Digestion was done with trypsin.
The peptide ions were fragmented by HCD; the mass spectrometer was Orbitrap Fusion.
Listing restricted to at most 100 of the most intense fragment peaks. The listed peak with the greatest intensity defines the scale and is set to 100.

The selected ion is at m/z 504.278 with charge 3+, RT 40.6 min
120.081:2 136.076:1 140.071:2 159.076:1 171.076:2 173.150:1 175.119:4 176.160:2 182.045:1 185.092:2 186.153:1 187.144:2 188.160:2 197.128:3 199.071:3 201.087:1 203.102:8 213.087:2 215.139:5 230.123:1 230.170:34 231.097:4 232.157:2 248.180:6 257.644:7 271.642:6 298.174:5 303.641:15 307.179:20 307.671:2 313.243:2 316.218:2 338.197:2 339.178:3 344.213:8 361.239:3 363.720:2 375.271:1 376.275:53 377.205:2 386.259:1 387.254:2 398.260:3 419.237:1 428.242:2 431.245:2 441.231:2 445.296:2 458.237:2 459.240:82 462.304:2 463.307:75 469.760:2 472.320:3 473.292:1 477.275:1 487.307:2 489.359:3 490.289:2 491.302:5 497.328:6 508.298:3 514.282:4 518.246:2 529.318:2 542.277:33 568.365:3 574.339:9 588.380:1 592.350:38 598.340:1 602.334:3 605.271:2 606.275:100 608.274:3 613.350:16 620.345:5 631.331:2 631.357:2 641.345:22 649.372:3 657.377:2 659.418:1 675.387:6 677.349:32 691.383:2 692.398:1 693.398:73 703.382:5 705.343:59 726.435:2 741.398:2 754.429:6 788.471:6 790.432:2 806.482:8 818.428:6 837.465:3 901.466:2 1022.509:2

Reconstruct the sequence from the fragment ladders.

In neutral form, the 3+ precursor at m/z 504.278 has a mass of 1509.812 Da.

With water plus a proton (19.018) as the starting point, the y ladder from the C-terminus reads:
y1 376.275: +357.257 = K(+229.16)
y2 463.307: +87.032 = S
y3 592.350: +129.043 = E
y4 693.398: +101.048 = T
y5 806.482: +113.084 = L/I
Interval from the last y ion to the full peptide (MH+): 704.34 = a stretch that the mass alone does not identify

b series | from N-terminus | start H+ (1.007):
b1 344.213: +343.206 = N with the terminal +229.16
b2 459.240: +115.027 = D
b3 606.275: +147.035 = M(+15.99)
b4 705.343: +99.068 = V
b5 818.428: +113.085 = L/I

The spectrum matches [TMT6plex]-NDM[Oxidation]VLTESK[TMT6plex], whose calculated mass is 1509.811 Da. The steps do not tell L from I, so the letters chosen there are not shown by the ladders.

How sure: secure
Identified fragments: 187.144 [int(LT-CO)]; 197.128 [int(LT-H2O)]; 203.102 [int(TE-CO)]; 213.087 [int(TE-H2O)]; 215.139 [int(LT)]; 230.170 [cleaved tag]; 231.097 [int(TE)]; 232.157 [y_2^2+]; 316.218 [a_1]; 338.197 [y_4-H2O^2+]; 344.213 [b_1]; 376.275 [y_1]; 431.245 [a_2]; 441.231 [b_2-H2O]; 445.296 [y_2-H2O]; 459.240 [b_2]; 463.307 [y_2]; 542.277 [b_3-CH4SO]; 574.339 [y_3-H2O]; 592.350 [y_3]; 606.275 [b_3]; 641.345 [b_4-CH4SO]; 675.387 [y_4-H2O]; 677.349 [a_4]; 693.398 [y_4]; 705.343 [b_4]; 754.429 [b_5-CH4SO]; 788.471 [y_5-H2O]; 790.432 [a_5]; 806.482 [y_5]; 818.428 [b_5]; 901.466 [b_6-H2O]